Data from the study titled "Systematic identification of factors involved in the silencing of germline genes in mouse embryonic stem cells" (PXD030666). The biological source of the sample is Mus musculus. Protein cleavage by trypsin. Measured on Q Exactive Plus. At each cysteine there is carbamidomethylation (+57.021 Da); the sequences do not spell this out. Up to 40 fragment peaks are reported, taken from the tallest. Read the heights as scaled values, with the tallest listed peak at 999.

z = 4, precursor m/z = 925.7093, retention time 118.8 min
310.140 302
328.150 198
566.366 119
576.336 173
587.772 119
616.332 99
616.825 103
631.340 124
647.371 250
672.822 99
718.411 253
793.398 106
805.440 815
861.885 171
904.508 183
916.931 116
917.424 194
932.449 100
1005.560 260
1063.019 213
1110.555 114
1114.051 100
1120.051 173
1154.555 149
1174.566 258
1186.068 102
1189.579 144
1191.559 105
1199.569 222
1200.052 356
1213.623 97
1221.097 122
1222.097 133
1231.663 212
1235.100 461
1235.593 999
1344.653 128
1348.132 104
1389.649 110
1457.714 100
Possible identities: {"MLMDRPTQSNIGIQTVDHSLCAPETVSAATQTVK": 0.90}
Modifications: only the fixed ones
Formula: C154H259N45O54S3
Mass error: +0.4 ppm
Share of listed intensity explained: 69%
Bonds covered: 13 of 33
Neutral mass: 3698.808 Da
Stretches of unproven order: M1-N10, I11-G12, T15-S19, L20-C21, P23-E24, T30-K34
Fragment ions:
310.140,internal PET-H2O
328.150,internal PET
576.336,y5
587.772,b10²⁺
616.332,y12²⁺
647.371,y6
672.822,b12²⁺
718.411,y7
793.398,b14²⁺
805.440,y8
904.508,y9
1005.560,y10
1063.019,b19²⁺
1110.555,b20-H2O²⁺
1199.569,b21²⁺
1213.623,y12-H2O
1231.663,y12
1235.100,b22²⁺
1235.593,b22²⁺ M+1
1344.653,b12
1348.132,b24²⁺
1389.649,b25-H2O²⁺
1457.714,b13